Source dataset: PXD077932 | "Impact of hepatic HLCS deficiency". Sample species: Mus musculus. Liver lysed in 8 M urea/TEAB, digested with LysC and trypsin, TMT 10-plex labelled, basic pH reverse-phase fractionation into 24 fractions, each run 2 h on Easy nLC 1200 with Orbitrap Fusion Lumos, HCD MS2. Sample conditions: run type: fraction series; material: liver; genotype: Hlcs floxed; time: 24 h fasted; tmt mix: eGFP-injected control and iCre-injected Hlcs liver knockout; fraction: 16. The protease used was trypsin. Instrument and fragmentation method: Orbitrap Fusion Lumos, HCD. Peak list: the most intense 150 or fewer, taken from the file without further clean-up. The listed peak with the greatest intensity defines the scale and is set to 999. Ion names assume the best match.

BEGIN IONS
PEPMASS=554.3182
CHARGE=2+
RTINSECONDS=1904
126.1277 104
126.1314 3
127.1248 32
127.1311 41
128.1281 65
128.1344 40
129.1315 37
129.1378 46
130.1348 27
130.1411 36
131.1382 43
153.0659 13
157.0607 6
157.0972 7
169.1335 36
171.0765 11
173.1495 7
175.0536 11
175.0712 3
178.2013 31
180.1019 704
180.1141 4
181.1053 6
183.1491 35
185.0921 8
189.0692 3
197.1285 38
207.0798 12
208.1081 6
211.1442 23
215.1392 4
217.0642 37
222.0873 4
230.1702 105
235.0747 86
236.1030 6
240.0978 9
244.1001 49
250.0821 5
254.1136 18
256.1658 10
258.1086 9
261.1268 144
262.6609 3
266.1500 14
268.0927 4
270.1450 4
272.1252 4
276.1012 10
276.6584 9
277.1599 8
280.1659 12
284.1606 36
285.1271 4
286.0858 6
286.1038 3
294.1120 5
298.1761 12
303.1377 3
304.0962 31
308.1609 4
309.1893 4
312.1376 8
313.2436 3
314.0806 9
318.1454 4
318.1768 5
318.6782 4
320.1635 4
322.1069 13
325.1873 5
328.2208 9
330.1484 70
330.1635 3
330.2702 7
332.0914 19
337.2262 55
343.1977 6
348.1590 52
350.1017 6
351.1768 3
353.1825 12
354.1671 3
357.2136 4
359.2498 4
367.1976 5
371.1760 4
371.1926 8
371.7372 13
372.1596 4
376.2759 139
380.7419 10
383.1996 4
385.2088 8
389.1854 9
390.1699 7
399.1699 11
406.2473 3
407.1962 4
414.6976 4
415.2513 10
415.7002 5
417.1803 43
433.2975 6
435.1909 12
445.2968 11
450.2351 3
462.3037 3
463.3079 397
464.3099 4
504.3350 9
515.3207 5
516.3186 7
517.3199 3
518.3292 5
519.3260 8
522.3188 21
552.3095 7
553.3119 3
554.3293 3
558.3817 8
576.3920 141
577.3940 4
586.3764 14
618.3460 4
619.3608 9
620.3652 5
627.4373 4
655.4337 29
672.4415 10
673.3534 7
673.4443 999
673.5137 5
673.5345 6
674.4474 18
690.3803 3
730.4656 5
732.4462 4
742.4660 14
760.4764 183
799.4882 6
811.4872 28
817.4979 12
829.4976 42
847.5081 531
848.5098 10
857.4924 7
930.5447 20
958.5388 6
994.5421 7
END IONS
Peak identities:
673.4443	y4
847.5081	y6
463.3079	y2
760.4764	y5
261.1268	b2
576.3920	y3
376.2759	y1
230.1702	tag ion
126.1277	reporter ion
235.0747	internal-M(ox)S
330.1484	b3-H2O
128.1281	reporter ion
337.2262	y4²⁺
348.1590	b3
129.1378	reporter ion
131.1382	reporter ion
417.1803	b4-H2O
829.4976	y6-H2O
127.1311	reporter ion
128.1344	reporter ion
197.1285	b2-CH4SO
217.0642	internal-M(ox)S-H2O
129.1315	reporter ion
284.1606	b3-CH4SO
130.1411	reporter ion
183.1491	internal-PL-CO
127.1248	reporter ion
304.0962	internal-M(ox)SS-H2O
655.4337	y4-H2O
130.1348	reporter ion
211.1442	internal-PL
522.3188	parent-CH4SO²⁺
930.5447	y7-CH4SO
674.4474	y4+i
254.1136	internal-SSP-H2O
742.4660	y5-H2O
371.7372	y5-H2O²⁺
322.1069	internal-M(ox)SS
207.0798	internal-M(ox)S-CO
435.1909	b4
298.1761	internal-SPL
280.1659	internal-SPL-H2O
445.2968	y2-H2O
848.5098	y6+i
380.7419	y5²⁺
415.2513	y6-H2O²⁺
328.2208	y4-H2O²⁺
558.3817	y3-H2O
185.0921	internal-SP
371.1926	b4-CH4SO
385.2088	internal-SSPL
994.5421	y7
157.0972	internal-SP-CO
157.0607	internal-SS-H2O
272.1252	internal-SSP
407.1962	a4
577.3940	y3+i
464.3099	y2+i
320.1635	a3
359.2498	y1-NH3
126.1314	reporter ion
175.0712	internal-SS
Putative IDs:
1. IM(ox)SSPLSK(tmt) (very high, 99%)
Modifications: oxidation on M2 and a TMT 6/10/11-plex tag on K8 | Precursor mass error: +0.9 ppm | Bonds covered: 7 of 7 | Neutral mass: 1106.622 Da